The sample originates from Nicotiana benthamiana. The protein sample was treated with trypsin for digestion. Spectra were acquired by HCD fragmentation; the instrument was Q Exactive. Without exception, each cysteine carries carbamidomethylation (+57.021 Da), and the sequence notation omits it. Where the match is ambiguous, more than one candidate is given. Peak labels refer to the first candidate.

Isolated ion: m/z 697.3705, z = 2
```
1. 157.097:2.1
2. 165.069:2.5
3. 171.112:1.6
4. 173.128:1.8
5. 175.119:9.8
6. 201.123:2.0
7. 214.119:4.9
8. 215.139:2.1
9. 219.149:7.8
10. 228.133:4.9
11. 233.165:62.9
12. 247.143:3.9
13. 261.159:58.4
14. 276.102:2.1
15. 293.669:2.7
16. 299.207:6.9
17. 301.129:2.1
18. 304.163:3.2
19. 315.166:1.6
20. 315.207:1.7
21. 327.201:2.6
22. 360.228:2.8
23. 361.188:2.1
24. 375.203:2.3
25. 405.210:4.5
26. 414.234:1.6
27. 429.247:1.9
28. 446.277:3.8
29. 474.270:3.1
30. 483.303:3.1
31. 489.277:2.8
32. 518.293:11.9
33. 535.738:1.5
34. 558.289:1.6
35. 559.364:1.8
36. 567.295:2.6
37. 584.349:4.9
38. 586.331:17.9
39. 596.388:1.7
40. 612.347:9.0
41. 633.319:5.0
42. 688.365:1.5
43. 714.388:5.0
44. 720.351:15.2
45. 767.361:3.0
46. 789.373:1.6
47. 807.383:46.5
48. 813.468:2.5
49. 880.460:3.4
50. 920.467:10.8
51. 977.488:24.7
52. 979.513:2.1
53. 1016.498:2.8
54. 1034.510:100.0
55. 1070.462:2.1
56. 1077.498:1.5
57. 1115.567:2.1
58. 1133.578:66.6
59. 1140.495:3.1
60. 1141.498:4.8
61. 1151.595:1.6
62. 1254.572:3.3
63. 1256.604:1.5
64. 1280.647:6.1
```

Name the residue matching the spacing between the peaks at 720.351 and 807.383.
Gap: 87.032 | Match: serine (S) | Residue mass: 87.032

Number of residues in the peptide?
Its length is 13 residues.

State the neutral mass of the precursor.
It comes to 1392.726 Da, via (m/z − 1.00728) × 2.

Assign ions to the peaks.
internal-VG	157.097
internal-GL	171.112
internal-LS-CO	173.128
y1	175.119
internal-LS	201.123
internal-VGG	214.119
internal-IT	215.139
internal-FV-CO	219.149
internal-GGL	228.133
a2	233.165
internal-FV	247.143
b2	261.159
y2	304.163
internal-GGLS	315.166
internal-VGGL	327.201
b3	360.228
internal-FVGG	361.188
y3	405.210
a5	446.277
b5	474.270
y4	518.293
y11-H2O²⁺	558.289
y11²⁺	567.295
y5	633.319
prec-H2O²⁺	688.365
y6	720.351
y7-H2O	789.373
y7	807.383
y8	920.467
y9	977.488
y10-H2O	1016.498
y10	1034.510
y11-H2O	1115.567
y11	1133.578
y12	1280.647

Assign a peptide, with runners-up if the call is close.
IFVGGLSSDITER
Conf.: firm, 99%
Other possibilities: nothing close

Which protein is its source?
Glycine-rich RNA-binding protein GRP1A-like isoform X1 (LOC104227768, A0A1U7WIA6, Nicotiana sylvestris), residues 10 to 22; number of other genes with the same peptide: 1.

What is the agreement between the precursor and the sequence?
Theoretical m/z = 697.3697, thus error = +1.1 ppm.

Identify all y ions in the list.
y1, y2, y3, y4, y5, y6, y7, y8, y9, y10, y11 and y12.